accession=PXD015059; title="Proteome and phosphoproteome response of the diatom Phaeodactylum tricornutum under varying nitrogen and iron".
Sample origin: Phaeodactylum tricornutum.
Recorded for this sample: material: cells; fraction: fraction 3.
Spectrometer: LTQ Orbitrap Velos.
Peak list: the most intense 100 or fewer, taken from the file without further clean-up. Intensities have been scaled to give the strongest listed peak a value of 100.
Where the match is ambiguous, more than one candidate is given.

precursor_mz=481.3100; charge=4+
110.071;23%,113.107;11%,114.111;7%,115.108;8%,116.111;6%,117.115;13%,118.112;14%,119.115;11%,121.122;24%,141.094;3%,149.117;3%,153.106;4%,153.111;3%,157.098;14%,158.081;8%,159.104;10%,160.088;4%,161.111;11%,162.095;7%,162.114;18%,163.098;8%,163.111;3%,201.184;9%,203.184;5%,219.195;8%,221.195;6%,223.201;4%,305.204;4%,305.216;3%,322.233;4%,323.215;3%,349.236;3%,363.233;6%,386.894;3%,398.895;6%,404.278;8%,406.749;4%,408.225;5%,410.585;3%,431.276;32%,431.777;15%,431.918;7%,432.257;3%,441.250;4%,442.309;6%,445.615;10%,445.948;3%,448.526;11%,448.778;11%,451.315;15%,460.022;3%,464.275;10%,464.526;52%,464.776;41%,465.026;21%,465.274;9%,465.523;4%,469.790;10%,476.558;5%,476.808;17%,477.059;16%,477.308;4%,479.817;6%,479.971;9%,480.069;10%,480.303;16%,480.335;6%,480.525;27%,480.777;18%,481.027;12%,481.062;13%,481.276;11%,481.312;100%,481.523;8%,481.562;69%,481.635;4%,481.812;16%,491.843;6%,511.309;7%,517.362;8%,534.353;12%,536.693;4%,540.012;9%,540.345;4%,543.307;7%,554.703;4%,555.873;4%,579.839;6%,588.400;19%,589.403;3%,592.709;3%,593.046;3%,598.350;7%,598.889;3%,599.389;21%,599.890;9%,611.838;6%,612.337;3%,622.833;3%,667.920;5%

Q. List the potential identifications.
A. (itraq8)-VIAHSQVK(itraq8)K(itraq8) (confident, 99%)

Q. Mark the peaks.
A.
- 110.071: Imm-H
- 113.107: reporter
- 114.111: reporter
- 115.108: reporter
- 116.111: reporter
- 117.115: reporter
- 118.112: reporter
- 119.115: reporter
- 121.122: reporter
- 305.216: intact tag
- 363.233: b4++
- 404.278: b1+
- 406.749: b5++
- 442.309: y2++
- 445.615: y6+++
- 445.948: y6+++ M+1
- 451.315: y1+
- 476.808: p-H2O++++
- 477.059: p-NH3++++
- 477.308: p-NH3++++ M+1
- 481.312: p++++
- 481.562: p++++ M+1
- 481.812: p++++ M+2
- 491.843: y3++
- 511.309: b7-H2O++
- 517.362: b2+
- 555.873: y4++
- 588.400: b3+
- 589.403: b3+ M+1
- 599.389: y5++
- 599.890: y5++ M+1
- 667.920: y6++

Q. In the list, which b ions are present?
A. b1, b2, b3, b4 and b5.

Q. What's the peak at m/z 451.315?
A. m/z 451.315 represents y1+, namely the last residue (K), charge 1+.

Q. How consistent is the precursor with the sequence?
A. Using the theoretical m/z of 481.3133, one obtains an error of -6.9 ppm.

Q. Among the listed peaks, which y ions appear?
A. y1, y2, y3, y4, y5 and y6.